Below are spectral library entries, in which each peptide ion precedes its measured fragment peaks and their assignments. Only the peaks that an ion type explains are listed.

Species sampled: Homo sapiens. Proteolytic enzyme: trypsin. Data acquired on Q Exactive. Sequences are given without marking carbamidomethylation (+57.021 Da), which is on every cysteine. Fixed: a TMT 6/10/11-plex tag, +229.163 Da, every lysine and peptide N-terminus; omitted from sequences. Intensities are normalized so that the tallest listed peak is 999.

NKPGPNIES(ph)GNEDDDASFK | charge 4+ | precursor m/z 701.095
120.080	255	F immonium
159.076	61	internal AS
203.066	42	internal DD-28
212.102	29	internal PN
230.170	540	whole tag
231.061	80	internal DD
344.212	100	b1
346.087	33	internal DDD
351.238	220	b2^2+
366.176	40	internal PGPN
376.275	828	y1
428.275	252	b4^2+
523.343	639	y2
533.823	999	b6^2+
590.365	374	b7^2+
592.364	42	y3-18
610.375	659	y3
654.886	141	b8^2+
663.400	33	y4-18
673.474	102	a2
681.412	175	y4
689.396	99	b9-98^2+
717.907	118	b10-98^2+
774.928	176	b11-98^2+
796.436	60	y5
839.450	30	b12-98^2+
855.542	44	b4
896.963	31	b13-98^2+
911.459	41	y6
1011.988	34	b15-98^2+
1066.637	58	b6
Conf.: 99%

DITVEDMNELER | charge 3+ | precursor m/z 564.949
158.092	183	y1-17
175.118	755	y1
197.128	59	internal IT-18
201.122	81	internal TV
215.138	76	internal IT
216.097	72	internal NE-28
230.169	299	whole tag
244.092	133	internal NE
287.134	66	y2-17
304.160	127	y2
345.196	754	b1
417.244	150	y3
430.284	280	a2
458.279	599	b2
528.276	97	y4-18
531.333	168	a3
541.316	695	b3-18
546.286	201	y4
559.327	999	b3
630.403	115	a4
640.384	83	b4-18
643.304	98	y5-17
658.394	237	b4
660.329	232	y5
787.439	99	b5
791.367	273	y6
902.464	256	b6
906.393	193	y7
1017.427	63	y8-18
Conf.: 99%

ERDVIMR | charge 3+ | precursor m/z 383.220
112.087	282	R-17 immonium
158.092	336	y1-17
175.118	999	y1
230.169	665	whole tag
258.160	88	b2^2+
289.132	235	y2-17
306.158	368	y2
315.673	585	b3^2+
331.217	459	a1
359.212	809	b1
365.208	110	b4^2+
402.216	68	y3-17
419.242	409	y3
498.285	106	b2-17
518.311	233	y4
613.312	417	b3-17
633.336	132	y5
712.381	88	b4-17
Conf.: 99%

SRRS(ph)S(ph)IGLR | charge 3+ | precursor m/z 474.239
112.087	453	R-17 immonium
158.092	429	y1-17
175.119	999	y1
230.170	570	whole tag
271.176	73	y2-17
289.207	76	a1
306.693	140	b3-17^2+
315.206	149	b3^2+
317.202	146	b1
328.198	93	y3-17
345.224	277	y3
349.716	70	b4-98^2+
441.278	203	y4-17
456.277	97	b2-17
458.308	137	y4
527.329	231	y5-98
Conf.: 95%